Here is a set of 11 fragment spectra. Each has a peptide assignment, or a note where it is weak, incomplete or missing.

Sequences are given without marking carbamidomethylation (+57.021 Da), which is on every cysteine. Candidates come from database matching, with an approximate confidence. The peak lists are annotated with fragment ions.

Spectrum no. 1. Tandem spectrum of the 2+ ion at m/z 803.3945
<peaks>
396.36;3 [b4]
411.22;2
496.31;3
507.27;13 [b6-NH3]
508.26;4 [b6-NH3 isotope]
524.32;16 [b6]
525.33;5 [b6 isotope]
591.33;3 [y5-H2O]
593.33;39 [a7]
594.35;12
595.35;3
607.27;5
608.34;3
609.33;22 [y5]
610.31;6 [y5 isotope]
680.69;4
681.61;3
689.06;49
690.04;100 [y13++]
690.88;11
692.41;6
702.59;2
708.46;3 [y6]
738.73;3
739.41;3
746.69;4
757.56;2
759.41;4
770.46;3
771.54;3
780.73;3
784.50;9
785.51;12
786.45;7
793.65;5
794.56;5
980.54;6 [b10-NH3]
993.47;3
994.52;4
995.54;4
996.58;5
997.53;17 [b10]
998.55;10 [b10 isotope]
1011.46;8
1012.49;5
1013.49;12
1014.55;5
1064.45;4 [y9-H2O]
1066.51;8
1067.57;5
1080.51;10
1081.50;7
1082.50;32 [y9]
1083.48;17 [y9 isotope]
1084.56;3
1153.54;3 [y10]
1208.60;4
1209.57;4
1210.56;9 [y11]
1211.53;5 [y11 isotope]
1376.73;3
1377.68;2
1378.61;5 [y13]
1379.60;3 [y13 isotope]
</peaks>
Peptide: INPAGAPNYVP(+15.99)GEYK, probability 35% / INPAGAP(+15.99)NYVPGEYK, probability 25%

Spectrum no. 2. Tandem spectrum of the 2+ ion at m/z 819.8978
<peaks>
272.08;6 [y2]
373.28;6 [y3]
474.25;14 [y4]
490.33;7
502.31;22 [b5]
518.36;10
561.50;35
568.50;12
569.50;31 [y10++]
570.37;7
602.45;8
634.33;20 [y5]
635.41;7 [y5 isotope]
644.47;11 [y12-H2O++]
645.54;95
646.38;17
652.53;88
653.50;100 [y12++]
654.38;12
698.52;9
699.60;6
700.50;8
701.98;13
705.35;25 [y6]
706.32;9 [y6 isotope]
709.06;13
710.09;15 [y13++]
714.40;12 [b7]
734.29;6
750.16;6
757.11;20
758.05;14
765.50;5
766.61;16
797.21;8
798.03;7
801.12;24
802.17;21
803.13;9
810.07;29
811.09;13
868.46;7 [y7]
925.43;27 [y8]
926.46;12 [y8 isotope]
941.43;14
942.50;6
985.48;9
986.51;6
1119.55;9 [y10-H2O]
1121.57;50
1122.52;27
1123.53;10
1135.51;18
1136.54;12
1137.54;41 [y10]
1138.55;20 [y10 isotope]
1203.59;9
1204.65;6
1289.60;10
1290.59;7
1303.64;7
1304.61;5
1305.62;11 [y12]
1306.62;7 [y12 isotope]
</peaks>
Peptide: YGLPAP(+15.99)VGYACTTPR, probability 60% / YGLP(+15.99)APVGYACTTPR, probability 10%

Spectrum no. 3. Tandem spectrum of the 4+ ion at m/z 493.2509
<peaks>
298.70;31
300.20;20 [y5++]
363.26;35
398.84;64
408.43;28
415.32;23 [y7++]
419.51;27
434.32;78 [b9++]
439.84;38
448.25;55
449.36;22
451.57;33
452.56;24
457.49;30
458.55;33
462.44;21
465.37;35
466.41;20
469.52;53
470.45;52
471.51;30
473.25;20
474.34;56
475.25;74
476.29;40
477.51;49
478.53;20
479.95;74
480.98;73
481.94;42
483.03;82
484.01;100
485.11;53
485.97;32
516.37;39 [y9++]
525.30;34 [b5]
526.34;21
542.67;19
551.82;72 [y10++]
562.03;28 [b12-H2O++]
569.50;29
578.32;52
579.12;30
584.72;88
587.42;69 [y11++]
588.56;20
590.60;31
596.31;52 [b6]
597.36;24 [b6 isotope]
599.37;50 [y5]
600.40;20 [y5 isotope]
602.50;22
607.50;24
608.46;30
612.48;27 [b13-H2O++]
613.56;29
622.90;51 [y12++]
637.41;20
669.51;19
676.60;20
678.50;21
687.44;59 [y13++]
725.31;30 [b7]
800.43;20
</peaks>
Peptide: AQPDLAEAAATTTENPLQK as its M+1 isotope, probability 99%
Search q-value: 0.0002

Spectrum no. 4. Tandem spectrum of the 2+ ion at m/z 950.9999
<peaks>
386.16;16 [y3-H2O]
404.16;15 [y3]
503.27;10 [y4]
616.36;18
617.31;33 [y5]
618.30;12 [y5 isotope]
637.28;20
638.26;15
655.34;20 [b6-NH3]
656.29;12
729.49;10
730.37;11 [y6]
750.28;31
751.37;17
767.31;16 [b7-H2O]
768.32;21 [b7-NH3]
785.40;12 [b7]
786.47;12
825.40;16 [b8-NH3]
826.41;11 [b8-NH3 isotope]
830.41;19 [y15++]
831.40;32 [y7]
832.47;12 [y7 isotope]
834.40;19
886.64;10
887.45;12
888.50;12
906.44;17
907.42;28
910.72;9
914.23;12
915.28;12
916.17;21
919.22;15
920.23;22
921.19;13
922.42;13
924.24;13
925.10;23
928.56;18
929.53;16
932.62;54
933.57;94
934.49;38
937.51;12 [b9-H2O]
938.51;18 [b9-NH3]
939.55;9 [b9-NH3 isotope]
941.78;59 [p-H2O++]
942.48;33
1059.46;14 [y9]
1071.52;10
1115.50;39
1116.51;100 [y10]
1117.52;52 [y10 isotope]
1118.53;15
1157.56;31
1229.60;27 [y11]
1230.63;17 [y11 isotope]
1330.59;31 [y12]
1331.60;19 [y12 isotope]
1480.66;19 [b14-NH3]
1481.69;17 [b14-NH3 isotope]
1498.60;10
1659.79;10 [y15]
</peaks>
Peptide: QINSQTLGLDTLNVQQ(+0.98)K, probability 45% / QINSQTLGLDTLNVQ(+0.98)QK, probability 35% / QINSQTLGLDTLN(+0.98)VQQK, probability 15%

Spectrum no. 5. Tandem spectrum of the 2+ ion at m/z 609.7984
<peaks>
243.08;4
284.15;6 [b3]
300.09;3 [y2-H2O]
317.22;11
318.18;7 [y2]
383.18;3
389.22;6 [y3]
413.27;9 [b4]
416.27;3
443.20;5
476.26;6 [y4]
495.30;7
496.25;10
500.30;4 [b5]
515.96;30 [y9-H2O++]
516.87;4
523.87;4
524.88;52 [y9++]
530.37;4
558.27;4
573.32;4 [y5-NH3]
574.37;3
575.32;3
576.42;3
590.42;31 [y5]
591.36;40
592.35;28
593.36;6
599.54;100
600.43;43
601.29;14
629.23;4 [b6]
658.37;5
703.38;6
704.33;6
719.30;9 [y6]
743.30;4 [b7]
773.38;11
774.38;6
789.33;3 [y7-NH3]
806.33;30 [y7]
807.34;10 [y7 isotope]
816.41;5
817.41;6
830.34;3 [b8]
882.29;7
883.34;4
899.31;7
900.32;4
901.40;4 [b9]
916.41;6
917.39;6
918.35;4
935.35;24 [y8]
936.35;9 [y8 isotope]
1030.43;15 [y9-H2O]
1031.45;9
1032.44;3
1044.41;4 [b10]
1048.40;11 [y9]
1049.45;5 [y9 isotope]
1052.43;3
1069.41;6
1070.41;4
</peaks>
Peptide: AVIESENSAE(+14.02)R, probability 90%
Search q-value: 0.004

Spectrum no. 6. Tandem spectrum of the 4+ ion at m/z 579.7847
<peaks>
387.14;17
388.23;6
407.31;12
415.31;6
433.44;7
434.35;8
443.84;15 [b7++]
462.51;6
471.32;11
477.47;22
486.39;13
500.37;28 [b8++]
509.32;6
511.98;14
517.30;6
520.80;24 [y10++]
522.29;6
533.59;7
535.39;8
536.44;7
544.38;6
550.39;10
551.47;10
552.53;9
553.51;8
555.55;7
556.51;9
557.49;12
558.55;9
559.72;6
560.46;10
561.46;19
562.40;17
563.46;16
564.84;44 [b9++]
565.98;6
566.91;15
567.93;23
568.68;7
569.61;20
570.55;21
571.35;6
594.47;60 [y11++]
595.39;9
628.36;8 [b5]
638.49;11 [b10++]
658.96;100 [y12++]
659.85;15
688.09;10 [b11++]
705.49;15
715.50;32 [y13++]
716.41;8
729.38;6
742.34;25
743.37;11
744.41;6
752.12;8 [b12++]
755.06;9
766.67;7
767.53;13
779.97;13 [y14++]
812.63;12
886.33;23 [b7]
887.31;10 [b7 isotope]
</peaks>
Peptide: IHTFEEEIEFVQGLNHSTGK as its M+1 isotope, probability 90%
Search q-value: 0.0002

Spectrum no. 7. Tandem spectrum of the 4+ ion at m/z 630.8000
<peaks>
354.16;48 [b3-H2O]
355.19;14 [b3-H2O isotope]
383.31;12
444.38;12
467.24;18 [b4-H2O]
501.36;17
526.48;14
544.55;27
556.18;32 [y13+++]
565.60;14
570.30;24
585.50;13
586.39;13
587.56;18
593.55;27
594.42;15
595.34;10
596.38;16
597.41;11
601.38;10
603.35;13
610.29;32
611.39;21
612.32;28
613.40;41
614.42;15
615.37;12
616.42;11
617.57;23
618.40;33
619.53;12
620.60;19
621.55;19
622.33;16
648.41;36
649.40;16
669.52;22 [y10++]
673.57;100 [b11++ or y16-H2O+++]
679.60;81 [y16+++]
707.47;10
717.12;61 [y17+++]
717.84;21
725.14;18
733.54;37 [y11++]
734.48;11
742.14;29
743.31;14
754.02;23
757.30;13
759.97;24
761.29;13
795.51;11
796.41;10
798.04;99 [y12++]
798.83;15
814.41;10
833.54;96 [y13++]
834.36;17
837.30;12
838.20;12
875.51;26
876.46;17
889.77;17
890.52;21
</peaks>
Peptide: Q(+0.98)NQLEQLAEQYDELKHEFEK, probability 45% / QNQLEQ(+0.98)LAEQYDELKHEFEK, probability 20% / QN(+0.98)QLEQLAEQYDELKHEFEK, probability 20% / QNQ(+0.98)LEQLAEQYDELKHEFEK, probability 10%

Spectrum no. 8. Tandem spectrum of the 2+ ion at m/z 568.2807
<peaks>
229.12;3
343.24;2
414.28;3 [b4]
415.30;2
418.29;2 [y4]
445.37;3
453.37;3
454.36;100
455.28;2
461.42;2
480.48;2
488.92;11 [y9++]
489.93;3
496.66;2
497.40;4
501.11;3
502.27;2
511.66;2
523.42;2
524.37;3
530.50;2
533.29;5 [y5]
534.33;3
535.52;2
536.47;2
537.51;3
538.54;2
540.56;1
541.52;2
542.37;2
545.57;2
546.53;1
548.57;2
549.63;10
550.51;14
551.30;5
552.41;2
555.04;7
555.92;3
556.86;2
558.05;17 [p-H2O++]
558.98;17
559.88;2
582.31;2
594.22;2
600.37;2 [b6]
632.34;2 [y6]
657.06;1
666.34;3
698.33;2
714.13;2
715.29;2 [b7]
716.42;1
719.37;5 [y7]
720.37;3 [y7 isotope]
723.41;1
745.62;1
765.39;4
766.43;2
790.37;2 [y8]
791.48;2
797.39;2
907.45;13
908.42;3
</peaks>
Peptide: GVWASVDGEGR as its M+3 isotope, probability 85%
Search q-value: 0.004

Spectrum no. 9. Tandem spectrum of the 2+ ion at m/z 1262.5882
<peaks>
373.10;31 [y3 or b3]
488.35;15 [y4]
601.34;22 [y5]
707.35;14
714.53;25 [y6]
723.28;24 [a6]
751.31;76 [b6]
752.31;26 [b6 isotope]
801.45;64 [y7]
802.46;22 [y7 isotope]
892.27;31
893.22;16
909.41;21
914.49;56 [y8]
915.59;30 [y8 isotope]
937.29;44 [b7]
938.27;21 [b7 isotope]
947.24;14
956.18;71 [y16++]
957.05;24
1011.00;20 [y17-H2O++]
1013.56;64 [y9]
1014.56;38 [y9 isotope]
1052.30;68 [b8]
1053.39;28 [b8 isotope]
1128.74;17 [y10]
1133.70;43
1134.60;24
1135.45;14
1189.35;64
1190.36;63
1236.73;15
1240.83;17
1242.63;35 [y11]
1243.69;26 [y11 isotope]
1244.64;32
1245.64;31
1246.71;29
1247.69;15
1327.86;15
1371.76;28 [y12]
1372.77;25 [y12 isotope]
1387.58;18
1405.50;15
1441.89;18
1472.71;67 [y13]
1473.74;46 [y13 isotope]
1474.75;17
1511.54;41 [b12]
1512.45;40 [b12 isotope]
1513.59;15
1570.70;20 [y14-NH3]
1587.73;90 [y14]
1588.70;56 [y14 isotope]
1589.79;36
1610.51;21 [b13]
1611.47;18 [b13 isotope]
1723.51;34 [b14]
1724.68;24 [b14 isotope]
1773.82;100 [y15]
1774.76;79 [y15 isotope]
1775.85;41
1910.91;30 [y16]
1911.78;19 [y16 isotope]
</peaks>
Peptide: CDN(-17.03)LQHWDTENDVLSLLDVVR, probability 35% / CDNLQ(-17.03)HWDTENDVLSLLDVVR, probability 30%

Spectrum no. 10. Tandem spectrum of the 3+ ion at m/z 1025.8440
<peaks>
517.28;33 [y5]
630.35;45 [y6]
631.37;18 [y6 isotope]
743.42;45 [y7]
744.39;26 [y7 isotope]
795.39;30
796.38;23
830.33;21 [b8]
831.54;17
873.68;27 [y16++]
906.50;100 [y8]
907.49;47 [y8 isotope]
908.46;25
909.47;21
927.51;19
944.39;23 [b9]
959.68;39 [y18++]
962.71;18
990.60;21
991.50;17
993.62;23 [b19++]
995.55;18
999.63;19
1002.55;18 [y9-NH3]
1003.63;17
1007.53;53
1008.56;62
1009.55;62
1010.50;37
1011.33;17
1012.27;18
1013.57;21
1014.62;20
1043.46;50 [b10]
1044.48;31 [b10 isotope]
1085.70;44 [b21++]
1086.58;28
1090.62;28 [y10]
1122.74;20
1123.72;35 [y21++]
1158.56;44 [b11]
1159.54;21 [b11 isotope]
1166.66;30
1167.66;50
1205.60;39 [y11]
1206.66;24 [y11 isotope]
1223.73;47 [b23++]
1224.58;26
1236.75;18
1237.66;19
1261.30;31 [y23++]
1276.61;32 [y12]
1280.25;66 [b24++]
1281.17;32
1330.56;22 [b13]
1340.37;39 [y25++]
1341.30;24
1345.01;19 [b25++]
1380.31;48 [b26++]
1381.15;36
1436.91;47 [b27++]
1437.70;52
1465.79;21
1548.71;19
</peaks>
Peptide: LSPVGTFQNVDN(+0.98)GPNEEADALYLIEALGK, probability 80% / LSPVGTFQNVDNGPN(+0.98)EEADALYLIEALGK, probability 5%

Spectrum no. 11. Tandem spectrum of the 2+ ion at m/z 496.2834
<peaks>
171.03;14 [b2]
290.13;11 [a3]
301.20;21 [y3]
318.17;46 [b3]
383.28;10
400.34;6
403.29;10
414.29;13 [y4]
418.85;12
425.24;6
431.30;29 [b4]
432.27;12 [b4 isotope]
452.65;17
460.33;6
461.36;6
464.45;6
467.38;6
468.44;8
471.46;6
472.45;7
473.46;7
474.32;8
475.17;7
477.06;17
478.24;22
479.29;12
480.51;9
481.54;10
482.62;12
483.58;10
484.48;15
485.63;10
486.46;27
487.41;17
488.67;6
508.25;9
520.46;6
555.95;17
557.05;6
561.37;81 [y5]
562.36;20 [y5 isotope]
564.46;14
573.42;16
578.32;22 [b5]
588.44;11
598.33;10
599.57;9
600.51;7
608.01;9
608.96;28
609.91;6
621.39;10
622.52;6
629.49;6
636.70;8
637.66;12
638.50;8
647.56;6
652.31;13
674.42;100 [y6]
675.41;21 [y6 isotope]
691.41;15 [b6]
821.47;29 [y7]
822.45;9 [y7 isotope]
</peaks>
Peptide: (+26.02)-SGFIFIGPK, probability 85%
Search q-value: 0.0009

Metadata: Cells pelleted and boiled in SDS buffer; SDS-PAGE with six gel slices per lane; TCEP reduction, iodoacetamide alkylation, trypsin digestion; label-free HPLC-ESI-MS/MS on an LTQ Orbitrap Velos Pro. Digestion protease: trypsin. Which instrument? LTQ Orbitrap Velos. Expect fragment mass errors of up to 0.5 m/z.